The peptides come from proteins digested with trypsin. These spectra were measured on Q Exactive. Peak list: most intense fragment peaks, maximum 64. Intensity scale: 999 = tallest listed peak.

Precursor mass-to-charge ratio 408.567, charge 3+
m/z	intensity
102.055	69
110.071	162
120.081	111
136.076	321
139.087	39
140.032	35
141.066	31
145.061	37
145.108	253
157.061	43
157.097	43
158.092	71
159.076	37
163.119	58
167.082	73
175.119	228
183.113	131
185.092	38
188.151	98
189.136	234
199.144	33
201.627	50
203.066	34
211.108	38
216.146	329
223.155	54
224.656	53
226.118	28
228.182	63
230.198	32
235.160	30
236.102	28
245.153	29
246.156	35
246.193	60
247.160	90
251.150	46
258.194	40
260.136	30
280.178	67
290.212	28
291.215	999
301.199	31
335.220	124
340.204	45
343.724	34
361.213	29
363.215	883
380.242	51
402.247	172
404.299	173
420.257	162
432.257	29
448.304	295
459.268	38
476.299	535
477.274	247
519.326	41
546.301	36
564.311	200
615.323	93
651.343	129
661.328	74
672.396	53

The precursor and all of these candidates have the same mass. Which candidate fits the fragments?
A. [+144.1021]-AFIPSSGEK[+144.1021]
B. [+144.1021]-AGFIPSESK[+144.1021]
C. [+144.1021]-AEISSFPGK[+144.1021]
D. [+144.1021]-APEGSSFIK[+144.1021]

Answer: A ([+144.1021]-AFIPSSGEK[+144.1021]).

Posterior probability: 99%
Identified fragments:
291.22: y1
363.22: b2
476.30: b3
216.15: b1
448.30: a3
145.11: cleaved tag
477.27: y3
564.31: y4
402.25: y2-H2O
420.26: y2
651.34: y5
335.22: a2
120.08: immonium F
188.15: a1
167.08: PS-H2O internal
102.06: immonium E
201.63: y2-H2O(2+)
157.10: PS-CO internal
185.09: PS internal
459.27: y3-H2O
145.06: SG internal
546.30: y4-H2O